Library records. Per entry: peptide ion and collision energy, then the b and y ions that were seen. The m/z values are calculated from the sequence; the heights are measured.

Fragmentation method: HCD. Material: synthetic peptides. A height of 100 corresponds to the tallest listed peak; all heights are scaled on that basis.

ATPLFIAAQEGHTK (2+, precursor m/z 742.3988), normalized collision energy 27
• 147.113 — 1 [y1]
• 173.092 — 3 [b2]
• 248.160 — 3 [y2]
• 270.145 — 3 [b3]
• 383.229 — 6 [b4]
• 385.219 — 2 [y3]
• 442.241 — 4 [y4]
• 530.297 — 8 [b5]
• 551.288 — 6 [y10++]
• 571.283 — 4 [y5]
• 607.830 — 2 [y11++]
• 643.381 — 5 [b6]
• 656.356 — 100 [y12++]
• 699.342 — 6 [y6]
• 706.880 — 3 [y13++]
• 714.419 — 2 [b7]
• 770.379 — 16 [y7]
• 785.456 — 1 [b8]
• 841.416 — 30 [y8]
• 954.500 — 20 [y9]
• 1101.569 — 19 [y10]
• 1214.653 — 3 [y11]
• 1311.706 — 5 [y12]

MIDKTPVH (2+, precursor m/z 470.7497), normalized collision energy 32
• 156.077 — 100 [y1]
• 245.132 — 14 [b2]
• 255.145 — 6 [y2]
• 291.174 — 6 [y5++]
• 348.687 — 8 [y6++]
• 352.198 — 64 [y3]
• 405.229 — 10 [y7++]
• 453.246 — 24 [y4]
• 488.254 — 6 [b4]
• 581.341 — 15 [y5]
• 589.301 — 10 [b5]
• 696.367 — 62 [y6]
• 785.423 — 6 [b7]
• 809.452 — 17 [y7]

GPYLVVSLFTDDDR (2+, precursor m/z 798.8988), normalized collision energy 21
• 155.081 — 5 [b2]
• 175.119 — 5 [y1]
• 290.146 — 10 [y2]
• 318.145 — 22 [b3]
• 431.229 — 31 [b4]
• 520.200 — 12 [y4]
• 530.297 — 68 [b5]
• 621.247 — 25 [y5]
• 629.366 — 51 [b6]
• 716.398 — 20 [b7]
• 721.862 — 5 [y12++]
• 768.316 — 74 [y6]
• 770.388 — 5 [y13++]
• 829.482 — 20 [b8]
• 881.400 — 25 [y7]
• 968.432 — 89 [y8]
• 976.550 — 8 [b9]
• 1067.500 — 100 [y9]
• 1166.569 — 52 [y10]
• 1279.653 — 10 [y11]

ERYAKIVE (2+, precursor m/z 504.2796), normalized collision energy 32
• 148.060 — 31 [y1]
• 247.129 — 61 [y2]
• 286.151 — 5 [b2]
• 324.677 — 3 [b5++]
• 360.213 — 5 [y3]
• 381.219 — 40 [b6++]
• 430.753 — 33 [b7++]
• 439.758 — 9 [y7++]
• 449.214 — 3 [b3]
• 488.308 — 2 [y4]
• 520.251 — 17 [b4]
• 648.346 — 100 [b5]
• 722.408 — 3 [y6]
• 761.430 — 55 [b6]
• 860.499 — 6 [b7]

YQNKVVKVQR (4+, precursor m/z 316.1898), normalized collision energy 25
• 175.119 — 13 [y1]
• 201.627 — 10 [y3++]
• 265.674 — 26 [y4++]
• 292.129 — 10 [b2]
• 303.178 — 52 [y2]
• 315.208 — 52 [y5++]
• 324.210 — 19 [y8+++]
• 364.742 — 29 [y6++]
• 366.896 — 23 [y9+++]
• 402.246 — 100 [y3]
• 428.790 — 16 [y7++]
• 485.811 — 6 [y8++]
• 530.341 — 58 [y4]
• 629.409 — 23 [y5]
• 728.478 — 3 [y6]

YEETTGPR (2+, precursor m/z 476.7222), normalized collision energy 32
• 175.119 — 3 [y1]
• 272.172 — 3 [y2]
• 293.113 — 26 [b2]
• 329.193 — 12 [y3]
• 422.156 — 2 [b3]
• 430.241 — 16 [y4]
• 531.289 — 31 [y5]
• 660.331 — 100 [y6]
• 789.374 — 38 [y7]

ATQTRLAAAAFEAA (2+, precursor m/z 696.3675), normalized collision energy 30
• 161.092 — 23 [y2]
• 173.092 — 4 [b2]
• 290.135 — 5 [y3]
• 407.233 — 18 [b8++]
• 437.203 — 6 [y4]
• 442.751 — 48 [b9++]
• 478.270 — 38 [b10++]
• 551.804 — 13 [b11++]
• 558.299 — 7 [b5]
• 616.325 — 7 [b12++]
• 671.383 — 6 [b6]
• 742.421 — 18 [b7]
• 813.458 — 24 [b8]
• 884.495 — 44 [b9]
• 955.532 — 100 [b10]
• 1102.600 — 36 [b11]
• 1231.643 — 22 [b12]

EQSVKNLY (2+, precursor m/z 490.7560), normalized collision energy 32
• 182.081 — 100 [y1]
• 258.108 — 14 [b2]
• 295.165 — 10 [y2]
• 345.140 — 3 [b3]
• 409.208 — 4 [y3]
• 444.209 — 2 [b4]
• 537.303 — 41 [y4]
• 572.304 — 2 [b5]
• 636.372 — 7 [y5]
• 686.347 — 11 [b6]
• 723.404 — 29 [y6]
• 799.431 — 7 [b7]

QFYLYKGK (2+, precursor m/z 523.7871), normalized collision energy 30
• 147.113 — 12 [y1]
• 204.134 — 54 [y2]
• 276.134 — 18 [b2]
• 304.692 — 4 [y5++]
• 332.229 — 39 [y3]
• 386.224 — 24 [y6++]
• 439.198 — 11 [b3]
• 450.734 — 5 [b7++]
• 459.758 — 3 [y7++]
• 495.293 — 100 [y4]
• 552.282 — 2 [b4]
• 608.377 — 64 [y5]
• 771.440 — 74 [y6]
• 900.461 — 6 [b7]
• 918.508 — 11 [y7]

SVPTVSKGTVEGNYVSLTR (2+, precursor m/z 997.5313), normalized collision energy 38
• 175.119 — 17 [y1]
• 187.108 — 10 [b2]
• 276.167 — 4 [y2]
• 284.160 — 2 [b3]
• 385.208 — 23 [b4]
• 476.283 — 12 [y4]
• 575.351 — 8 [y5]
• 712.381 — 11 [y13++]
• 738.414 — 12 [y6]
• 755.897 — 8 [y14++]
• 852.457 — 8 [y7]
• 904.481 — 18 [y17++]
• 909.479 — 44 [y8]
• 910.475 — 14 [b18++]
• 1038.521 — 41 [y9]
• 1137.590 — 26 [y10]
• 1238.638 — 26 [y11]
• 1295.659 — 100 [y12]
• 1423.754 — 18 [y13]
• 1510.786 — 36 [y14]

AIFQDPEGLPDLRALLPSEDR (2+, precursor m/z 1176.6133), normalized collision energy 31
• 175.119 — 11 [y1]
• 290.146 — 5 [y2]
• 575.282 — 1 [b5]
• 585.336 — 12 [y10++]
• 603.273 — 5 [y5]
• 691.375 — 2 [y12++]
• 716.357 — 1 [y6]
• 776.428 — 9 [y14++]
• 858.399 — 1 [b8]
• 889.476 — 100 [y16++]
• 900.479 — 2 [y8]
• 971.483 — 3 [b9]
• 1169.664 — 7 [y10]
• 1183.563 — 2 [b11]

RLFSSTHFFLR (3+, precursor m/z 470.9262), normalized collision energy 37
• 175.119 — 41 [y1]
• 270.192 — 12 [b2]
• 288.203 — 11 [y2]
• 360.203 — 20 [y5++]
• 410.727 — 1 [y6++]
• 415.219 — 8 [b7++]
• 417.261 — 10 [b3]
• 435.271 — 47 [y3]
• 488.754 — 3 [b8++]
• 504.293 — 11 [b4]
• 582.340 — 100 [y4]
• 591.325 — 16 [b5]
• 692.373 — 32 [b6]
• 719.399 — 15 [y5]
• 820.446 — 2 [y6]
• 829.432 — 4 [b7]
• 907.478 — 2 [y7]
• 994.510 — 2 [y8]